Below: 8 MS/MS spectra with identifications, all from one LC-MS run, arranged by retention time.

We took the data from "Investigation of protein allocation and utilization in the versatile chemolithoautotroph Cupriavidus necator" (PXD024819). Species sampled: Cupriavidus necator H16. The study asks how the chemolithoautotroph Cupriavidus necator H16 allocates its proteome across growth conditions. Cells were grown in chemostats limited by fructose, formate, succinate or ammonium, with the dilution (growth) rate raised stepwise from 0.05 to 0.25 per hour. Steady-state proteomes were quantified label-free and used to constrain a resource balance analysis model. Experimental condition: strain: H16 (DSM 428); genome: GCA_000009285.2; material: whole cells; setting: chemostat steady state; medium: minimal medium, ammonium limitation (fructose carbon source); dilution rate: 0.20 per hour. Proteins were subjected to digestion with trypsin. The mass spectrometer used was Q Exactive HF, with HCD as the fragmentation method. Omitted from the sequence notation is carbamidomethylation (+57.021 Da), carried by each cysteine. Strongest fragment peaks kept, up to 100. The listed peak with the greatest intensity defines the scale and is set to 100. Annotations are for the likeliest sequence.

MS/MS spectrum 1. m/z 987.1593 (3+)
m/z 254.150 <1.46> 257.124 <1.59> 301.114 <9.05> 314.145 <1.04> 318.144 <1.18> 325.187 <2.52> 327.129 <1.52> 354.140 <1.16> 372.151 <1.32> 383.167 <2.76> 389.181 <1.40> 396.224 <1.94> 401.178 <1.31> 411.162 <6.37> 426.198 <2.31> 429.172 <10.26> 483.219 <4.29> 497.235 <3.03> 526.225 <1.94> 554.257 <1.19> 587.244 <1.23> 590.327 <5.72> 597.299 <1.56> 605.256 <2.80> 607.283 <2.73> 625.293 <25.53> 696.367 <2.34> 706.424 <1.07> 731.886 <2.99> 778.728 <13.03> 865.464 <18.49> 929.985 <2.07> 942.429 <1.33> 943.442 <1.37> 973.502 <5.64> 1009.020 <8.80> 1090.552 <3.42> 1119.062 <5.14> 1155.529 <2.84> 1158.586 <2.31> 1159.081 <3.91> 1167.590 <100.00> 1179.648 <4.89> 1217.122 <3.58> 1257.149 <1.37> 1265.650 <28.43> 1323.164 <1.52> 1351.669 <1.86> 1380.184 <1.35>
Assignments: y6+ (706.424), y10+ (1179.648), y10++ (590.327), y12++ (696.367), y13++ (731.886), y16++ (865.464), y17++ (929.985), y18++ (973.502), y19++ (1009.020), y20++ (1090.552), y21++ (1119.062), y22++ (1167.590), y23++ (1217.122), y24++ (1265.650), y25++ (1323.164), y26++ (1351.669), y27++ (1380.184), b4+ (257.124), b5+ (314.145), b6+ (429.172), b7+ (526.225), b8+ (625.293), b11+ (942.429), y22-H2O++ (1158.586), y22-NH3++ (1159.081), b6-H2O+ (411.162), b8-H2O+ (607.283), a6+ (401.178), a8+ (597.299), int. VPG (254.150), int. AGGD (301.114), int. PGY (318.144), int. GGDP (327.129), int. PGYA (389.181), int. PGYASE (605.256)
Plausible peptides:
* GAAGGDPVPGYASEPGIAPDSRTETFVAIR at M+1 (prob. 99%)
Calculated mass: 2957.4519 Da; Protein's organism: Cupriavidus necator; Order not fixed by the main ion series: G1-A3, P15-I17, P19-D20, S21-E24, T25-R30

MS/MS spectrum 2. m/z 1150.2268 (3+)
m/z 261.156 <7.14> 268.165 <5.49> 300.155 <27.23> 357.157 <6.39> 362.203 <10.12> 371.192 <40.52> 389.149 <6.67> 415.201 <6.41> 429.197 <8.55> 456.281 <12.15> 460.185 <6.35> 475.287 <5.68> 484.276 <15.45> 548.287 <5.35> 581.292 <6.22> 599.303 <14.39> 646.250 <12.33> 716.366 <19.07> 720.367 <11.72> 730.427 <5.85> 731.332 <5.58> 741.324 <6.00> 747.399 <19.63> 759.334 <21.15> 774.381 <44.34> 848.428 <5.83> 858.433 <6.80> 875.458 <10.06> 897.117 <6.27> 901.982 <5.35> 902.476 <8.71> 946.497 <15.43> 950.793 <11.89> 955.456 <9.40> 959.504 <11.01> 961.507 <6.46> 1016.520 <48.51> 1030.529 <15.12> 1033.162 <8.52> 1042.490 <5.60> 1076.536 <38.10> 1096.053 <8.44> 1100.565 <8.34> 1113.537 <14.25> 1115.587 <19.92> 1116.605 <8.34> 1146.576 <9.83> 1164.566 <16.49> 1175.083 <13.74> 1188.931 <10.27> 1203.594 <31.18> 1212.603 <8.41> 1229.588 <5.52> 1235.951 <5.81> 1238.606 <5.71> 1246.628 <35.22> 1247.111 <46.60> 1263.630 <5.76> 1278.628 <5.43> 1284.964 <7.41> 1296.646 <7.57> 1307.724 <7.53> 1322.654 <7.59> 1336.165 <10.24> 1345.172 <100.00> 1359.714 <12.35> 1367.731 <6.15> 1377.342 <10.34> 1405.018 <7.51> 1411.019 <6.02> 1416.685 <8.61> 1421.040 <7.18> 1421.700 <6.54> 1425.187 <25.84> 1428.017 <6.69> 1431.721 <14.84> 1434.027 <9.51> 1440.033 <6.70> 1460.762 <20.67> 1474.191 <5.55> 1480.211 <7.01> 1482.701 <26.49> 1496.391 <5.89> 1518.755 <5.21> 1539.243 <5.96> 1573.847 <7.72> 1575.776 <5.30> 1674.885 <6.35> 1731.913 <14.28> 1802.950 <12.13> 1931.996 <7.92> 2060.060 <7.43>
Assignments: y4+ (548.287), y6+ (774.381), y7+ (902.476), y8+ (959.504), y9+ (1016.520), y10+ (1115.587), y11+ (1246.628), y12+ (1359.714), y13+ (1460.762), y14+ (1573.847), y15+ (1674.885), y16+ (1731.913), y17+ (1802.950), y17++ (901.982), y18+ (1931.996), y20+ (2060.060), y20++ (1030.529), y21++ (1096.053), y22++ (1146.576), y23++ (1175.083), y24++ (1203.594), y25++ (1247.111), y26++ (1296.646), y27++ (1345.172), y28++ (1425.187), y29++ (1482.701), y30++ (1539.243), b3+ (300.155), b4+ (371.192), b5+ (484.276), b6+ (599.303), b7+ (759.334), b9+ (955.456), b10+ (1042.490), y25-NH3++ (1238.606), y27-H2O++ (1336.165), y28-NH3++ (1416.685), y29-NH3++ (1474.191), b6-H2O+ (581.292), b7-H2O+ (741.324), a5+ (456.281), int. CPV (357.157), int. LDC (389.149), int. EALD (429.197), int. ALDC (460.185)
Plausible peptides:
* GIEALDCPVSGGTMGAEAGTLTIMVGGKPEMLER at M+1 (prob. 99%)
Calculated mass: 3446.6554 Da; Protein's organism: Cupriavidus necator; Order not fixed by the main ion series: G1-E3, G15-A16, P29-E30, M31-R34

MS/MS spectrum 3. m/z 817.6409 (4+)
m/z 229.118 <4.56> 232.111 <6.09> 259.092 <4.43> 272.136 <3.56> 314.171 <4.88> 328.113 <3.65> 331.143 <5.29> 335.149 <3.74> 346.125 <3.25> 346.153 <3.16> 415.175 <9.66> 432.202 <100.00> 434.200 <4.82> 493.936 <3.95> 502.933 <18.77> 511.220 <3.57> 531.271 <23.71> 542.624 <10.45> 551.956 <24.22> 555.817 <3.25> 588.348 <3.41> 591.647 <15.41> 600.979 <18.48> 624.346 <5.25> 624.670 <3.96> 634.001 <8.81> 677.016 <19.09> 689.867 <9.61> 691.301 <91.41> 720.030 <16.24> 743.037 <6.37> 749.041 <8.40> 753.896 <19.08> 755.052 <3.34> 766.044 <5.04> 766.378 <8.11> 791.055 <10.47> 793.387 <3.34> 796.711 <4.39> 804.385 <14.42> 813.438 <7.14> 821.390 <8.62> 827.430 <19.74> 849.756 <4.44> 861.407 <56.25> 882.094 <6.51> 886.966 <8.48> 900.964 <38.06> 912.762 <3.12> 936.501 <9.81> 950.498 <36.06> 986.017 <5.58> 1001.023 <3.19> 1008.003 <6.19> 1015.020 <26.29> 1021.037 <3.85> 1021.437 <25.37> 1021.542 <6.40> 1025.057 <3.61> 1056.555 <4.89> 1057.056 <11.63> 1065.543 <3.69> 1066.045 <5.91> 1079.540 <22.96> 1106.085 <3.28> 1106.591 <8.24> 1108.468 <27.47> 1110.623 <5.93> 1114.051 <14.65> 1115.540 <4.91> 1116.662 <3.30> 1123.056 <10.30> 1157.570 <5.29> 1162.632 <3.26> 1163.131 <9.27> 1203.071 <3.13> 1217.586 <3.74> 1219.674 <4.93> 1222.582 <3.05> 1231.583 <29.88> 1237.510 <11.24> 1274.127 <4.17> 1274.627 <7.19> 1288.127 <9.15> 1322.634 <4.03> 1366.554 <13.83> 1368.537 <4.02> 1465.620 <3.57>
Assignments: y2+ (335.149), y3+ (432.202), y4+ (531.271), y5+ (691.301), y5++ (346.153), y6+ (804.385), y7+ (861.407), y8+ (1021.437), y8++ (511.220), y9+ (1108.468), y10+ (1237.510), y11+ (1366.554), y12+ (1465.620), b2+ (272.136), b9+ (1110.623), b9++ (555.817), b10++ (624.346), b11++ (689.867), b12++ (753.896), b12+++ (502.933), b13++ (827.430), b13+++ (551.956), b14++ (900.964), b14+++ (600.979), b15++ (950.498), b15+++ (634.001), b16++ (1015.020), b16+++ (677.016), b17++ (1079.540), b17+++ (720.030), b18++ (1123.056), b18+++ (749.041), b19++ (1203.071), b20++ (1231.583), b20+++ (821.390), b21++ (1288.127), y3-NH3+ (415.175), b18-H2O++ (1114.051), b20-H2O++ (1222.582), int. DL (229.118), int. EE (259.092), int. EES-H2O (328.113), int. CGI (331.143), int. EES (346.125)
Plausible peptides:
* RDLLEIVRDHMQFFVEESCGICVPCR at M+2 (prob. 99%)
Calculated mass: 3264.5301 Da; Protein's organism: Cupriavidus necator; Order not fixed by the main ion series: R1-D2, L3-D9, C25-R26

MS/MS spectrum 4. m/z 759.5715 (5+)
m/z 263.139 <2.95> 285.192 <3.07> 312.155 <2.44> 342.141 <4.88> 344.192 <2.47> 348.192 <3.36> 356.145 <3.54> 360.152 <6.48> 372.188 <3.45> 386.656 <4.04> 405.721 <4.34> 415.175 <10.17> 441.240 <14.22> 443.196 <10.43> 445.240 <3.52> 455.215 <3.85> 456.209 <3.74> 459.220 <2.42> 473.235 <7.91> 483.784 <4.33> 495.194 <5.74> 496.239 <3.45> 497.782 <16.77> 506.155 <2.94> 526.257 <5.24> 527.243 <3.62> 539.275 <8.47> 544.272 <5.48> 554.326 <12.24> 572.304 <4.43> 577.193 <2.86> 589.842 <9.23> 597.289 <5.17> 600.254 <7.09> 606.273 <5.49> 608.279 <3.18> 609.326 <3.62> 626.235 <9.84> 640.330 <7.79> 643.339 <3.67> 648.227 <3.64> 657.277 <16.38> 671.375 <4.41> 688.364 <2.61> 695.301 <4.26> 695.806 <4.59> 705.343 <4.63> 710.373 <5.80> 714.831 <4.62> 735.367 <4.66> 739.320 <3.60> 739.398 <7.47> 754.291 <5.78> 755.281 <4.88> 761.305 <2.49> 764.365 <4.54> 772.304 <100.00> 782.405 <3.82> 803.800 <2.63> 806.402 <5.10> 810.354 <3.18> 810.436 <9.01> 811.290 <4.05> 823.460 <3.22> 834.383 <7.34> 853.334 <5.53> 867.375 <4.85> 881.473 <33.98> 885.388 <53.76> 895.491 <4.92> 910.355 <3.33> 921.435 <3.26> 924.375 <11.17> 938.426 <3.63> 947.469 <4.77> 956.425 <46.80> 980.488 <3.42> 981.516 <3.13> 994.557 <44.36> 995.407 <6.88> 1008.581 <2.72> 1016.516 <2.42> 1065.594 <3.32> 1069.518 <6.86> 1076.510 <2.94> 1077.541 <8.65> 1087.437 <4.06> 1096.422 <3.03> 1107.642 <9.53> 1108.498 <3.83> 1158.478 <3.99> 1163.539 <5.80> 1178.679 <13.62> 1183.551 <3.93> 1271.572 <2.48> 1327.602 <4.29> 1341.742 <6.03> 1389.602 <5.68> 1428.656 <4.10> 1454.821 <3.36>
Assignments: y3+ (415.175), y5+ (600.254), y6+ (657.277), y7+ (772.304), y7++ (386.656), y8+ (885.388), y8++ (443.196), y9+ (956.425), y10+ (1069.518), y11+ (1183.551), y13+ (1327.602), y14+ (1428.656), y14++ (714.831), y15++ (764.365), b3+ (285.192), b6+ (640.330), b7+ (739.398), b8+ (810.436), b8++ (405.721), b9+ (881.473), b9++ (441.240), b10+ (994.557), b10++ (497.782), b11+ (1107.642), b11++ (554.326), b12+ (1178.679), b12++ (589.842), b13+ (1341.742), b13++ (671.375), b14+ (1454.821), b18++ (980.488), y7-NH3+ (755.281), b6-NH3++ (312.155), int. YV (263.139), int. IAY (348.192), int. PEE (356.145), int. TGSN (360.152), int. GSNI (372.188), int. PEEV (455.215), int. CSEE (506.155), int. PEEVAA (597.289)
Plausible peptides:
* VGKPEEVAALIAYLCSEEAAYVTGSNIAIN[+0.9840]GGQHMQ at M+2 (prob. 90%)
Calculated mass: 3790.8182 Da; Order not fixed by the main ion series: V1-K3, P4-E6, C15-E18, A19-Y21, G24-S25, G32-Q33, H34-Q36

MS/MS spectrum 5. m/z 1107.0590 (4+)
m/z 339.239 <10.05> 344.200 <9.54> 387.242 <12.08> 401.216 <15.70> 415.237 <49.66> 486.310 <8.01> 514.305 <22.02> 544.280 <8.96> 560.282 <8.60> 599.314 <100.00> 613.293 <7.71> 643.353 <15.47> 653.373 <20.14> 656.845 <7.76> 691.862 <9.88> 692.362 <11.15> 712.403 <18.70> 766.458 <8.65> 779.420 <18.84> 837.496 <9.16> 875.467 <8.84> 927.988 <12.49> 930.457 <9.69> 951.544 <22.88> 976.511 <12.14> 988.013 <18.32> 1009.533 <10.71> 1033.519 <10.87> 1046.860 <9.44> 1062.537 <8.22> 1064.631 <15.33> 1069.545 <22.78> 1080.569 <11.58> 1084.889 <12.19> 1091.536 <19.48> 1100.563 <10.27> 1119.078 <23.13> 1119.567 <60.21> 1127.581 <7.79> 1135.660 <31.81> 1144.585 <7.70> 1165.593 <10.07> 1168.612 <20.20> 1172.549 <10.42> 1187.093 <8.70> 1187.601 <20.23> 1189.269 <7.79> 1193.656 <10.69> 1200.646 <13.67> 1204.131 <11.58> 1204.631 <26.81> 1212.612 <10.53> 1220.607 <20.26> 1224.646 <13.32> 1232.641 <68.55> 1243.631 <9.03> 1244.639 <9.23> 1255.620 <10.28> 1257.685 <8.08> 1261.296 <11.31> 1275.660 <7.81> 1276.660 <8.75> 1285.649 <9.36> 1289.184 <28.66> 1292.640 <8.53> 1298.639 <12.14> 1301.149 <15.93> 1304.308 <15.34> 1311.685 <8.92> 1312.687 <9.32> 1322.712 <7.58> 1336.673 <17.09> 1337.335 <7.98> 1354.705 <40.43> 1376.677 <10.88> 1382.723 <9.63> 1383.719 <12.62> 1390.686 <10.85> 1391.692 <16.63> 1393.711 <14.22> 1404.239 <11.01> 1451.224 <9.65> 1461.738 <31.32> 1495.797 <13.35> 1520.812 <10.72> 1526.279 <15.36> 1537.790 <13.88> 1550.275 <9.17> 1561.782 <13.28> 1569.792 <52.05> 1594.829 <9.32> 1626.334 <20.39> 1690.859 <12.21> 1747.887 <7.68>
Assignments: y5+ (653.373), y6+ (766.458), y7+ (837.496), y8+ (951.544), y9+ (1064.631), y10+ (1135.660), y17++ (988.013), y18++ (1069.545), y19++ (1119.078), y20++ (1168.612), y21++ (1204.131), y22++ (1232.641), y23++ (1289.184), y24++ (1354.705), y25++ (1404.239), y27++ (1526.279), y28++ (1569.792), y28+++ (1046.860), y29++ (1626.334), b4+ (415.237), b5+ (514.305), b6+ (643.353), b9+ (930.457), b12+ (1285.649), y22-CH4SO++ (1200.646), y24-CH4SO++ (1322.712), y28-CH4SO++ (1537.790), a4+ (387.242), a5+ (486.310), int. VLM (344.200), y21++ iso1 (1204.631)
Plausible peptides:
* AVLMVESEANQLSEDVMLGAVVYGHEQM[+15.9949]QIAINAIHELVR at M+2 (prob. 99%)
Calculated mass: 4422.2022 Da; Protein's organism: Cupriavidus necator; Order not fixed by the main ion series: A1-M4, S7-A9, N10-Q11, E14-D15, G24-I30, H36-R40

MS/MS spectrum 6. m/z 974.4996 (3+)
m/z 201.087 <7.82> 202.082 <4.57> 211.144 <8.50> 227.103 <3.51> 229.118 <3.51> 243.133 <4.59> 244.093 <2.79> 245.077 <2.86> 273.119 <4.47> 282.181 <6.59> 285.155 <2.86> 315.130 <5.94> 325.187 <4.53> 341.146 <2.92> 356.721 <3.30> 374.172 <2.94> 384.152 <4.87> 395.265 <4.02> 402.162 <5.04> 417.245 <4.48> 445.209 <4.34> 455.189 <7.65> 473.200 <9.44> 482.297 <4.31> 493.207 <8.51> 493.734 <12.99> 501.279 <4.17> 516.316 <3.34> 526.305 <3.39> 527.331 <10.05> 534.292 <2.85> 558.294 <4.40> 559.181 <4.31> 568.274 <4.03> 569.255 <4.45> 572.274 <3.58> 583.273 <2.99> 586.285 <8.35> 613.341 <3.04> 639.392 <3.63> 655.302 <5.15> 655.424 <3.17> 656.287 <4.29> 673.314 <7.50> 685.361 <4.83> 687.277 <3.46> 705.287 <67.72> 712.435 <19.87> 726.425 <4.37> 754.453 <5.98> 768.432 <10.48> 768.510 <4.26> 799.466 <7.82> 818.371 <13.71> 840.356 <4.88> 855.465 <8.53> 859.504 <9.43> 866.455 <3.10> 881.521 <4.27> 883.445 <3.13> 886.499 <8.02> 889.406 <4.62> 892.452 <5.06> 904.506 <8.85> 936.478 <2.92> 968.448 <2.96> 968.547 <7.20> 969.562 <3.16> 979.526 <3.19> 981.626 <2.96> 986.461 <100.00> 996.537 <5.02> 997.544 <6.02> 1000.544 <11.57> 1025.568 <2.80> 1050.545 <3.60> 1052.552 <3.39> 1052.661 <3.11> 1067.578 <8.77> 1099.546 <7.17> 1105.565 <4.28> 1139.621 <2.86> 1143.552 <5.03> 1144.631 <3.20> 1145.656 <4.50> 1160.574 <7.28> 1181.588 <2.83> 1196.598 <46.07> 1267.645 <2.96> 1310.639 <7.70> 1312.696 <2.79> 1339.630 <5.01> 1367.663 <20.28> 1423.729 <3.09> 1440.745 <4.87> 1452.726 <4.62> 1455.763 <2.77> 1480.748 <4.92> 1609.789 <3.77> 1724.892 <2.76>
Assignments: y4+ (493.207), y6+ (705.287), y7+ (818.371), y8+ (889.406), y8++ (445.209), y9+ (986.461), y9++ (493.734), y10+ (1099.546), y11+ (1196.598), y12+ (1310.639), y13+ (1367.663), y14+ (1480.748), y15+ (1609.789), b2+ (201.087), b3+ (315.130), b4+ (402.162), b5+ (473.200), b6+ (586.285), b7+ (673.314), b9+ (883.445), b10+ (996.537), b11+ (1067.578), b14+ (1440.745), b17+ (1724.892), y6-H2O+ (687.277), y9-H2O+ (968.448), b4-H2O+ (384.152), b5-H2O+ (455.189), b6-H2O+ (568.274), b6-NH3+ (569.255), b7-H2O+ (655.302), b7-NH3+ (656.287), b11-NH3+ (1050.545), b12-NH3+ (1181.588), a10+ (968.547), int. NS (202.082), int. PL (211.144), int. LE (243.133), int. EN (244.093), int. NSA (273.119), int. LPA (282.181), int. IGN (285.155), int. NPL (325.187), int. MLE (374.172), int. PLLA (395.265), int. PLLAM (526.305), int. PDCAD (559.181), int. PLLAML (639.392), b10+ iso1 (997.544)
Plausible peptides:
* AENSALSPLLAMLEIGNPLPALPDCADK at M+1 (prob. 99%)
Calculated mass: 2919.4722 Da; Protein's organism: Cupriavidus necator; Order not fixed by the main ion series: A1-E2, P8-L9, M12-L13, P23-D24, C25-K28

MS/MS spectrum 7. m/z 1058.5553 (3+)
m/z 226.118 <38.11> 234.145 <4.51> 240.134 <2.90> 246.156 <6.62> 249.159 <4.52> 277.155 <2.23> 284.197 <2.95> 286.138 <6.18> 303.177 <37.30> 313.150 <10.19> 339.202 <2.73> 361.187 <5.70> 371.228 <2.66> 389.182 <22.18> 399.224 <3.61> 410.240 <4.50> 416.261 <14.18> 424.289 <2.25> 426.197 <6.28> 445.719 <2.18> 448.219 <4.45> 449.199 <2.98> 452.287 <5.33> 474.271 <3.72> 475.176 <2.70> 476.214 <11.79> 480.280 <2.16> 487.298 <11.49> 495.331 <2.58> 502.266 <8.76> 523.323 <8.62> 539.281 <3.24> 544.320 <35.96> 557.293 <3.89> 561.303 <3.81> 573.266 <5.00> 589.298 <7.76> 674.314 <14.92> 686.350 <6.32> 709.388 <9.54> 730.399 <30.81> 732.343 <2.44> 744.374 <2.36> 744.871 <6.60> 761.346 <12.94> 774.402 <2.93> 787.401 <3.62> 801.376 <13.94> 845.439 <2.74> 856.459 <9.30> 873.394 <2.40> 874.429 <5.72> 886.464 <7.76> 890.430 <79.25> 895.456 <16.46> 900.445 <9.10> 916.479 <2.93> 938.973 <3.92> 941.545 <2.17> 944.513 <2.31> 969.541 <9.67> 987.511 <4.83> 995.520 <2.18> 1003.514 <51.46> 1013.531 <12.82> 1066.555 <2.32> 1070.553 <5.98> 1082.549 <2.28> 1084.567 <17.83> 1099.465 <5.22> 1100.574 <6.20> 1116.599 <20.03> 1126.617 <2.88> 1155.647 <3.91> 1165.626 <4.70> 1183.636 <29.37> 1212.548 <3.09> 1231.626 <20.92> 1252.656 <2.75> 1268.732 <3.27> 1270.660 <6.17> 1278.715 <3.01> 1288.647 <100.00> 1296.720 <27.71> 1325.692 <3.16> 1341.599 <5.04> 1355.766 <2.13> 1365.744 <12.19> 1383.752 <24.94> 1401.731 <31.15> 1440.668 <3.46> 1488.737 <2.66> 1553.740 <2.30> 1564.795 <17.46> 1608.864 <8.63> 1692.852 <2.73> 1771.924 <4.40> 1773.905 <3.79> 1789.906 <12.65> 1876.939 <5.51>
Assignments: y2+ (246.156), y3+ (303.177), y4+ (416.261), y5+ (487.298), y6+ (544.320), y7+ (730.399), y8+ (890.430), y8++ (445.719), y9+ (1003.514), y9++ (502.266), y10+ (1116.599), y11+ (1231.626), y12+ (1288.647), y13+ (1401.731), y14+ (1564.795), y15+ (1692.852), y16+ (1789.906), y16++ (895.456), y17+ (1876.939), y17++ (938.973), y18++ (995.520), b3+ (284.197), b5+ (452.287), b6+ (523.323), b8+ (709.388), b9+ (856.459), b10+ (969.541), b11+ (1084.567), b12+ (1183.636), b13+ (1296.720), b14+ (1383.752), b16+ (1608.864), b17+ (1771.924), b11-H2O+ (1066.555), b12-H2O+ (1165.626), b13-H2O+ (1278.715), b14-H2O+ (1365.744), a5+ (424.289), a6+ (495.331), a10+ (941.545), a12+ (1155.647), a13+ (1268.732), int. PQ (226.118), int. PAA (240.134), int. YI-CO (249.159), int. YI (277.155), int. IGD (286.138), int. SPQ (313.150), int. GLPA (339.202), int. PQY (389.182), int. IGDL (399.224), int. PAAGE (426.197), int. CWGA (475.176), int. SPQY (476.214), int. PAAGEF (573.266), int. PQYIGD (674.314)
Plausible peptides:
* LGLPAAGEFLDVISPQYIGDLICWGAIGAR at M+1 (prob. 99%)
Calculated mass: 3171.6427 Da; Protein's organism: Cupriavidus necator; Order not fixed by the main ion series: L1-L3, P4-A5, G7-E8, A29-R30

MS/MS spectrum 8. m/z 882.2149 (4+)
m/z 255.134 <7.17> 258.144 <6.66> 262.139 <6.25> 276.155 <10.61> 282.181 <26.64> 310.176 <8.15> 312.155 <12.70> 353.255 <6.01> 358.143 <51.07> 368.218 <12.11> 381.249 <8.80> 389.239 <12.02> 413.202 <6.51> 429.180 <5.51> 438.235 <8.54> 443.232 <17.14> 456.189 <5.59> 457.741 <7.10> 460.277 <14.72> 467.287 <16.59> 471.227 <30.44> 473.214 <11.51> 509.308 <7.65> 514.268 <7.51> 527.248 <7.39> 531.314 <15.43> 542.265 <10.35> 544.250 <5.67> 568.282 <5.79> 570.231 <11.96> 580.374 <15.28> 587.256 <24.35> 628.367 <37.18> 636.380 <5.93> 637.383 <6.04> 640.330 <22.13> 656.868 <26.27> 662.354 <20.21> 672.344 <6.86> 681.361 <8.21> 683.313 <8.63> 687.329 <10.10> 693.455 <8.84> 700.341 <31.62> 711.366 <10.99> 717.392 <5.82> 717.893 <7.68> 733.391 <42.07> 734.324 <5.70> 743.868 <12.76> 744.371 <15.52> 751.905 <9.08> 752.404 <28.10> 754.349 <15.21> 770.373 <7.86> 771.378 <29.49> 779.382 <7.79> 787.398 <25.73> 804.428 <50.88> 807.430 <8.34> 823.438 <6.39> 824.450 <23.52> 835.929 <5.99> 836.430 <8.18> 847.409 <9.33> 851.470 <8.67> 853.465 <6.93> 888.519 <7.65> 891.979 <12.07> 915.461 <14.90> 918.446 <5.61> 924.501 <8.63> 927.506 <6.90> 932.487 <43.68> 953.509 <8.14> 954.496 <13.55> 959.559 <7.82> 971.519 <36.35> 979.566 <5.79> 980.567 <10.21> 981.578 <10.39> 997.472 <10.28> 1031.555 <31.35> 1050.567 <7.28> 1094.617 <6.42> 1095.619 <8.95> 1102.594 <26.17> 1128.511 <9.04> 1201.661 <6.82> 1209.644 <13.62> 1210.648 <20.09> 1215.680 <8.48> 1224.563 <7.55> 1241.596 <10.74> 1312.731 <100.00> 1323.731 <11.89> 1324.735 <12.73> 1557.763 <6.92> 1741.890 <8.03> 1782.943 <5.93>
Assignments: y2+ (276.155), y3+ (389.239), y4+ (460.277), y5+ (531.314), y6+ (662.354), y7+ (733.391), y8+ (804.428), y9+ (932.487), y10+ (1031.555), y11+ (1102.594), y12+ (1215.680), y13+ (1312.731), y13++ (656.868), y17+ (1782.943), y17++ (891.979), b3+ (282.181), b4+ (381.249), b7+ (711.366), b8+ (824.450), b9+ (971.519), b15+ (1557.763), b17+ (1741.890), y2-H2O+ (258.144), y8-NH3+ (787.398), y9-NH3+ (915.461), y9-H2O++ (457.741), b8-NH3+ (807.430), b9-H2O+ (953.509), b9-NH3+ (954.496), b10-H2O+ (1050.567), a4+ (353.255), int. PVD (312.155), int. PEM (358.143), int. PVDT (413.202), int. APEM (429.180), int. PEML (471.227), int. PGGFN (473.214), int. PLAVQ (509.308), int. PVDTN (527.248), int. PEMLP (568.282), int. PGGFNN (587.256), int. PVDTNL (640.330), int. PEMLPL (681.361)
Plausible peptides:
* LAPVDTNLFPGGFNNLAPEMLPLAVQAAMAAIEK at M+2 (prob. 99%)
Calculated mass: 3522.8255 Da; Protein's organism: Cupriavidus necator; Order not fixed by the main ion series: L1-P3, D5-N7, P10-N15, L16-A17, P18-L21, E33-K34